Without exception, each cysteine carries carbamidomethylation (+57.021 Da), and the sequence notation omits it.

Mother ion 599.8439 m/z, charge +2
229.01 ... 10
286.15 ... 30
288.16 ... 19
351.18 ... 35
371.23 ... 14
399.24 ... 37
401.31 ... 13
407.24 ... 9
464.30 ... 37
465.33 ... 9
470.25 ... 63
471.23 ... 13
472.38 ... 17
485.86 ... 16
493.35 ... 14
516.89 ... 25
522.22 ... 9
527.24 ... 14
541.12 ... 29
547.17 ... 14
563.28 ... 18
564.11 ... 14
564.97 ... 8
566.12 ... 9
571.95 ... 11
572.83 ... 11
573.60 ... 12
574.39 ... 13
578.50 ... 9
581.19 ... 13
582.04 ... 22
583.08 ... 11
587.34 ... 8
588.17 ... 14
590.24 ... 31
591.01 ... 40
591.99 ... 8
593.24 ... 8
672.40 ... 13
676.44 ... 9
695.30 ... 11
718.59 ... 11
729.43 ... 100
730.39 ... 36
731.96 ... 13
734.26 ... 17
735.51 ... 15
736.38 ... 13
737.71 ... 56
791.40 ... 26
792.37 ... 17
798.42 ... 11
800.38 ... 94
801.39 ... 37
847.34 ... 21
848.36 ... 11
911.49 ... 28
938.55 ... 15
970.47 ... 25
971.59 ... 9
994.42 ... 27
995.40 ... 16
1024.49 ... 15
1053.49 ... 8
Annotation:
- y2, 288.16
- y3, 401.31
- y4, 472.38
- y6, 672.40
- y7, 729.43
- y8, 800.38
- y10, 970.47
- y10++, 485.86
- b2, 229.01
- b3, 286.15
- b4, 399.24
- b5, 470.25
- b6, 527.24
- b9, 798.42
- b10, 911.49
- b11, 1024.49
- a4, 371.23
- p-H2O++, 591.01
- b5 M+1, 471.23
- y7 M+1, 730.39
- y8 M+1, 801.39
- y10 M+1, 971.59
Putative peptide: DLGLAGAEALLR, secure
PTMs: none
Error: +1.3 ppm
Explained intensity: 49%
Cleavages seen: 9 of 11
Measured neutral mass: 1197.673 Da

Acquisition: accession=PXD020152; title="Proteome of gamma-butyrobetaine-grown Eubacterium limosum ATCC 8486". Species of origin: Eubacterium limosum. Sample details: strain: ATCC 8486; genome: CP019962.1; material: cells; treatment: gamma-butyrobetaine as growth substrate; dose: 50 mM; medium: defined anaerobic low salt medium. Proteolysis was carried out with trypsin. The instrument used was Orbitrap Fusion. Expect fragment mass errors of up to 0.5 m/z.